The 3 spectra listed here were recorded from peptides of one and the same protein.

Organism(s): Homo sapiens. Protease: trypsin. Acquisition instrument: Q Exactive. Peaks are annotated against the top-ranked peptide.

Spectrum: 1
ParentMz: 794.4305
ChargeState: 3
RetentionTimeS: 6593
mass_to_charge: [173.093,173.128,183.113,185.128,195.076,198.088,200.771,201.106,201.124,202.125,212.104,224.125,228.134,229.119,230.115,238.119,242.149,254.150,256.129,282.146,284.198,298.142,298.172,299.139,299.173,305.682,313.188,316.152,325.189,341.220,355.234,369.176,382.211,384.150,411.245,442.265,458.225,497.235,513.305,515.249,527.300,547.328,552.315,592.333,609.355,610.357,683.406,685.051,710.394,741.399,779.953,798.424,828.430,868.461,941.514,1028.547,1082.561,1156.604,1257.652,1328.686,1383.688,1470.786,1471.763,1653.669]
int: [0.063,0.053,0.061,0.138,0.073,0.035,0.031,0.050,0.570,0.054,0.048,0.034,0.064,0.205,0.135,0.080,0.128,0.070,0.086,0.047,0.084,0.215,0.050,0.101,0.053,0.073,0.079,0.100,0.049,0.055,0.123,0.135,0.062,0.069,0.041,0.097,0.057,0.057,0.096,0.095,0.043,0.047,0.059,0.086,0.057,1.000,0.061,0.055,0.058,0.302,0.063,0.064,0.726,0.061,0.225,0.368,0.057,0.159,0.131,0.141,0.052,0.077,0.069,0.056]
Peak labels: 185.13 y1, 242.15 y2, 355.23 y3, 442.27 y4, 513.31 y5, 610.36 y6, 305.68 y6(2+), 741.40 y7, 828.43 y8, 941.51 y9, 1028.55 y10, 1156.60 y11, 1257.65 y12, 1328.69 y13, 229.12 b2, 316.15 b3, 458.23 b5, 515.25 b6, 298.14 b3-18, 369.18 b4-18, 497.24 b6-18, 201.12 a2, 173.09 internal AT, 212.10 internal TQ-18, 228.13 internal GIG, 230.12 internal TQ, 238.12 internal PAS-18, 256.13 internal PAS, 284.20 internal IGL, 299.17 internal AGIG, 313.19 internal AAGI, 341.22 internal GIGL, 202.13 a2+i
Potential peptides: {"DLSAAGIGLLAAATQSLSMPASLGR(+10.01)": 0.99}

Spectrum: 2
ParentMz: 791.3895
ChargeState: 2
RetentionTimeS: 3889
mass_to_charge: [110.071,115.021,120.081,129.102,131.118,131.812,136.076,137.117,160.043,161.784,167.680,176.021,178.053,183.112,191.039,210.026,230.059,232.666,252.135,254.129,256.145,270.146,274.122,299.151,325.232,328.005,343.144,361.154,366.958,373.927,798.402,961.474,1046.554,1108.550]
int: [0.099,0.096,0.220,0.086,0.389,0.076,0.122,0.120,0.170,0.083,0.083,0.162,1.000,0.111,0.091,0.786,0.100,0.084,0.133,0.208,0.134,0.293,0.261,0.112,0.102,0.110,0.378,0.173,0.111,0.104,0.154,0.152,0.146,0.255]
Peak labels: 325.23 y3, 798.40 y7, 961.47 y8, 1108.55 y9, 274.12 b2, 361.15 b3, 137.12 y1-18, 343.14 b3-18, 120.08 F immonium, 136.08 Y immonium
Potential peptides: {"LC(+57.02)SLFYTNEEVAK(+8.01)": 0.99}

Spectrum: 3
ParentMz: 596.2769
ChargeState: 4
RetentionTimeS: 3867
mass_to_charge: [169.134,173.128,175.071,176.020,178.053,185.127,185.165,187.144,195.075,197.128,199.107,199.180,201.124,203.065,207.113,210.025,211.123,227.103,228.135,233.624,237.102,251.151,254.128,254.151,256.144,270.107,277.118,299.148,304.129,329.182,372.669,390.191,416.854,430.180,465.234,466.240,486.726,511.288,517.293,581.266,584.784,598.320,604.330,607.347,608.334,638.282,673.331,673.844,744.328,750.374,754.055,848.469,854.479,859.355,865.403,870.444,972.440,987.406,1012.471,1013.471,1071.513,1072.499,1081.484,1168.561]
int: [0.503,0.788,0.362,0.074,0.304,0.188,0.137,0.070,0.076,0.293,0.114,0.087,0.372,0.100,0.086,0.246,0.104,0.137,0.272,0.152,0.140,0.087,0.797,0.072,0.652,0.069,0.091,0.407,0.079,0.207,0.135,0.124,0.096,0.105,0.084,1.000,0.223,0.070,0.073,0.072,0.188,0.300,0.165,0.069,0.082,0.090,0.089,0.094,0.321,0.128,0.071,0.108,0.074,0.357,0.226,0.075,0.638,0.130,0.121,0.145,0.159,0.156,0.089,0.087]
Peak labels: 185.13 y1, 329.18 y3, 466.24 y4, 233.62 y4(2+), 581.27 y5, 744.33 y6, 372.67 y6(2+), 859.36 y7, 430.18 y7(2+), 972.44 y8, 486.73 y8(2+), 1071.51 y9, 1168.56 y10, 584.78 y10(2+), 390.19 y10(3+), 203.07 b2, 987.41 b9, 254.15 y2-18, 175.07 a2
Potential peptides: {"DSFDDR(+10.01)GPSLNPVLDYDHGSR(+10.01)": 0.99}

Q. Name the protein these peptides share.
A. Matrin-3 (MATR3, P43243).

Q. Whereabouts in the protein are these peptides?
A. DLSAAGIGLLAAATQSLSMPASLGR (20-44), DSFDDRGPSLNPVLDYDHGSR (187-207), LCSLFYTNEEVAK (805-817).

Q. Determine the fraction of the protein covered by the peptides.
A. Coverage: 59 of 847 residues, 7%.